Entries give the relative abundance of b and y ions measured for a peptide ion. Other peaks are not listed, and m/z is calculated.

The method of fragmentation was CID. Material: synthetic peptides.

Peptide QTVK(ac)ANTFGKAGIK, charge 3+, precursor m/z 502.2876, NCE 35
[147.113,50] y1+
[194.631,20] y4++
[230.114,40] b2+
[258.679,40] y5++
[260.197,50] y2+
[287.190,100] y6++
[317.218,90] y3+
[329.182,250] b3+
[342.687,20] b6++
[360.724,300] y7++
[388.255,140] y4+
[393.211,260] b7++
[411.248,280] y8++
[468.269,929] y9++
[495.256,270] b9++
[503.788,470] y10++
[516.350,50] y5+
[559.304,50] b10++
[570.325,20] b5+
[573.372,480] y6+
[588.840,999] y11++
[594.822,20] b11++
[623.333,70] b12++
[638.375,739] y12++
[679.875,200] b13++
[684.367,30] b6+
[688.898,230] y13++
[720.440,390] y7+
[785.415,20] b7+
[821.488,160] y8+
[935.531,10] y9+

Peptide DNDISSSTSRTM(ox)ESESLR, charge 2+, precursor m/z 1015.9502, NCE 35
[345.104,20] b3+
[375.235,60] y3+
[591.310,150] y5+
[700.328,10] y12++
[720.352,10] y6+
[743.844,20] y13++
[787.360,20] y14++
[843.902,739] y15++
[867.388,10] y7+
[901.415,60] y16++
[928.894,20] b17++
[958.437,999] y17++
[968.435,110] y8+
[1063.465,30] b10+
[1312.616,20] y11+
[1440.591,80] b13+
[1656.665,40] b15+
[1856.781,10] b17+

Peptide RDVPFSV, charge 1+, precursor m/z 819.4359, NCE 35
[272.135,999] b2+
[352.187,30] y3+
[371.204,679] b3+
[449.239,699] y4+
[468.257,30] b4+
[548.308,230] y5+
[615.325,440] b5+
[663.335,30] y6+
[702.357,749] b6+

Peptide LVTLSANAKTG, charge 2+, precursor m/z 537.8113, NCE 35
[177.087,150] y2+
[213.160,250] b2+
[281.153,50] y6++
[305.182,90] y3+
[314.207,140] b3+
[376.219,70] y4+
[381.211,30] y8++
[427.292,110] b4+
[431.735,280] y9++
[449.771,60] b9++
[481.269,60] y10++
[490.262,260] y5+
[500.295,749] b10++
[514.324,120] b5+
[561.299,230] y6+
[585.361,100] b6+
[648.331,500] y7+
[699.404,50] b7+
[761.415,190] y8+
[770.441,160] b8+
[862.463,999] y9+
[898.536,500] b9+
[961.531,20] y10+

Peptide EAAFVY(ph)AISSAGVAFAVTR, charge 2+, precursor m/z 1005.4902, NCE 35
[375.235,90] y3+
[419.193,20] b4+
[446.272,330] y4+
[489.772,70] y10++
[518.261,70] b5+
[589.830,30] y12++
[593.341,400] y5+
[625.349,10] y13++
[664.378,999] y6+
[746.863,30] y14++
[761.291,90] b6+
[763.446,200] y7+
[796.398,50] y15++
[820.468,709] y8+
[832.328,120] b7+
[869.932,40] y16++
[891.505,430] y9+
[905.450,30] y17++
[940.969,40] y18++
[945.412,340] b8+
[978.537,470] y10+
[1032.444,110] b9+
[1065.569,529] y11+
[1119.476,80] b10+
[1178.653,110] y12+
[1190.513,140] b11+
[1247.534,140] b12+
[1249.690,140] y13+
[1346.603,490] b13+
[1417.640,200] b14+
[1492.720,140] y14+
[1564.708,260] b15+
[1591.788,50] y15+
[1635.745,90] b16+
[1734.814,100] b17+
[1738.856,10] y16+
[1835.862,30] b18+

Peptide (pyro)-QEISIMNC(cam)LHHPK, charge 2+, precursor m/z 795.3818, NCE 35
[241.082,10] b2+
[244.166,200] y2+
[354.166,160] b3+
[381.224,270] y3+
[396.203,10] y6++
[441.198,210] b4+
[453.224,30] y7++
[518.283,320] y4+
[554.282,130] b5+
[575.286,210] y9++
[618.802,250] y10++
[631.367,230] y5+
[673.803,50] b11++
[675.344,130] y11++
[685.323,80] b6+
[722.329,60] b12++
[739.866,20] y12++
[799.365,20] b7+
[905.441,729] y7+
[959.396,200] b8+
[1036.482,999] y8+
[1149.566,130] y9+
[1209.539,509] b10+
[1236.598,80] y10+
[1346.598,829] b11+
[1349.682,10] y11+

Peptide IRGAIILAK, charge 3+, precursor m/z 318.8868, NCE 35
[147.113,40] y1+
[166.121,110] y3++
[199.629,30] b4++
[218.150,180] y2+
[222.663,430] y4++
[256.171,220] b5++
[279.205,50] y5++
[312.713,450] b6++
[331.234,999] y3+
[369.255,180] b7++
[398.251,130] b4+
[404.774,10] b8++
[421.285,30] y8++
[444.318,500] y4+
[511.335,679] b5+
[557.402,30] y5+
[624.419,80] b6+